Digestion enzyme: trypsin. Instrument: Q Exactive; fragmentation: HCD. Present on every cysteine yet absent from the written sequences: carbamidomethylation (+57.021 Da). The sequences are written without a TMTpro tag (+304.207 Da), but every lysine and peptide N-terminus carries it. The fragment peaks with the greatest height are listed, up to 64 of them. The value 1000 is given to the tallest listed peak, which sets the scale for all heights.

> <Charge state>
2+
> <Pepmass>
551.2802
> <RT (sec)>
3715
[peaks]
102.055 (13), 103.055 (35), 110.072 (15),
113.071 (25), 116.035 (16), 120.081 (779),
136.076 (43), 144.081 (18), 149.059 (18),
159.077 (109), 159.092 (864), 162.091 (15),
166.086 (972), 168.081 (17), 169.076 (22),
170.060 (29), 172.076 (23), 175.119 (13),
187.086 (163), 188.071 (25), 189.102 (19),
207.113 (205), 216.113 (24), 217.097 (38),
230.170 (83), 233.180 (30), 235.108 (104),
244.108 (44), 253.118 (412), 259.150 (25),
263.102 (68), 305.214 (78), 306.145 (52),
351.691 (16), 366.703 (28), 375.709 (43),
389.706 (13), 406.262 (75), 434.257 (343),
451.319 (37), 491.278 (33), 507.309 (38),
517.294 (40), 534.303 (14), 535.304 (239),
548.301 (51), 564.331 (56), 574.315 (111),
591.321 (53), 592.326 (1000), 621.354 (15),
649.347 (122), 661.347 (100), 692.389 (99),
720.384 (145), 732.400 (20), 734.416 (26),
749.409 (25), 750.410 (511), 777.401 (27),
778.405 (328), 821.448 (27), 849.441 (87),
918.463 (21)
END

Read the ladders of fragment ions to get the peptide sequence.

Precursor neutral mass is 1100.546 Da (m/z 551.2802, charge state 2+).

b ladder, starting at 1.007 for a proton, read from the N-terminus:
b1 434.257: +433.250 = E with the terminal +304.21
b2 535.304: +101.047 = T
b3 592.326: +57.022 = G
b4 778.405: +186.079 = W
b5 849.441: +71.036 = A
MH+ - H2O - last b ion: 234.10 = a gap, perhaps A + Y, or F + S, or H + P

From these steps alone: ETGWA{234.10}.

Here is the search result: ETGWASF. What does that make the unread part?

The gap of 234.10 is SF, calculated 234.100.
Its calculated mass is 1100.546 Da, and the precursor gives 1100.546.

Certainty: 99%
Assigned peaks: y1 166.086, y2 253.118, b1 434.257, b2 535.304, b3 592.326, b4 778.405, b5 849.441, y2-H2O 235.108, y3-H2O 306.145, b2-H2O 517.294, b3-H2O 574.315, b6-H2O 918.463, a1 406.262, a2 507.309, a3 564.331, a4 750.410, a5 821.448, TG internal 159.077, GW-CO internal 216.113, GW internal 244.108, imm(E) 102.055, imm(F) 120.081, imm(W) 159.092, cleaved tag 305.214